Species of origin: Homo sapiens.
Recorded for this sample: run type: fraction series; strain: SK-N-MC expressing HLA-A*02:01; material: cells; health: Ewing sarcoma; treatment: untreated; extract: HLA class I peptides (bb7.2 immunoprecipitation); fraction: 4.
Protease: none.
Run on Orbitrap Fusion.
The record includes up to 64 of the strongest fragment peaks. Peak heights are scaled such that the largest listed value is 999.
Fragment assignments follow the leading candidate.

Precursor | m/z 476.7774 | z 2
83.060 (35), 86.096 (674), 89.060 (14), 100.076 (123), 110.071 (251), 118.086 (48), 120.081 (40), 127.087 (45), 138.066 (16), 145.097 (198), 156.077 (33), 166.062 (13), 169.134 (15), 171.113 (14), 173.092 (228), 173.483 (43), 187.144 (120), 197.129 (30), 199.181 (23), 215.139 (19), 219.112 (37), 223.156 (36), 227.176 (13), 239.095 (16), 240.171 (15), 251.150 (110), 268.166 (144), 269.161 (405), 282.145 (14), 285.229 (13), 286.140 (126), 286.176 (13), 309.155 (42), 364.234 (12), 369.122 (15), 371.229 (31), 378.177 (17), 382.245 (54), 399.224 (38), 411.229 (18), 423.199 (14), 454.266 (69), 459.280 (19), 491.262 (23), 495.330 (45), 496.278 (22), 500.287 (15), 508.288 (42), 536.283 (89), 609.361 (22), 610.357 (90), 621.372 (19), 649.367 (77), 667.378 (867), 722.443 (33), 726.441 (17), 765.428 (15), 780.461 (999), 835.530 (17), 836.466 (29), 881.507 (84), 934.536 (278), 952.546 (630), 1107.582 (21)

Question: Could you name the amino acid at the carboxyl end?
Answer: Leucine or isoleucine, written L/I.

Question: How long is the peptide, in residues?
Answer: A total of 9 residues.

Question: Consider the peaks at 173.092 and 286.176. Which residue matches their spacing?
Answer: The gap amounts to 113.084; the matching residue is leucine or isoleucine (L/I) at residue mass 113.084.

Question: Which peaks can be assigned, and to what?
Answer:
269.161,y2 +HL
382.245,y3 +I
495.330,y4 +L
610.357,y5 +D
667.378,y6 +G
780.461,y7 +I
881.507,y8 +T
173.092,b2 +AT
286.176,b3 +I
411.229,b8²⁺
251.150,y2-H2O
364.234,y3-H2O
649.367,y6-H2O
268.166,b3-H2O
145.097,a2
952.546,p
171.113,IG internal
187.144,TI-CO internal
197.129,TI-H2O internal
199.181,LI-CO internal
215.139,TI internal
227.176,LI internal
286.140,IGD internal
399.224,IGDL internal
86.096,imm L/I
110.071,imm H

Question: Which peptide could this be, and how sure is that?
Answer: {"ATIGDLIHL": "99%"}